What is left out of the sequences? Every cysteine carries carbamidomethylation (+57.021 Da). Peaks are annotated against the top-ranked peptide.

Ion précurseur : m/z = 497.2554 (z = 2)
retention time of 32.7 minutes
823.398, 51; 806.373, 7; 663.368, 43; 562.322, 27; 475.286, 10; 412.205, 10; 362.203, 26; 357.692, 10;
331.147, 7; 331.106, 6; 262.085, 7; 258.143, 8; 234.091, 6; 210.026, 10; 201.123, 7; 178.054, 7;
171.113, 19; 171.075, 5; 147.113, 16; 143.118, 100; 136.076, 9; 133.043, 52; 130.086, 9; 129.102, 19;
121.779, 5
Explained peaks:
147.113 y1+
362.203 y3+
475.286 y4+
562.322 y5+
663.368 y6+
823.398 y7+
412.205 y7++
171.113 b2+
331.147 b3+
129.102 y1-H2O+
130.086 y1-NH3+
258.143 y2-NH3+
806.373 y7-NH3+
143.118 a2+
201.123 int. SL
234.091 int. CT-CO
262.085 int. CT
133.043 Imm-C(cam)
Leading candidate: GLCTSLSQK
ID confidence: firm, 99%
Chemical formula: C40H72N12O15S | Calculated monoisotopic mass: 992.4961 Da | Precursor error: +0.2 ppm | Backbone bonds with an ion: 6 of 8 | Measured neutral mass: 992.496 Da | Order not fixed by the main ion series: G1-L2, S7-Q8

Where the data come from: The proteins were cleaved with trypsin. Instrument = Q Exactive; fragmentation = HCD.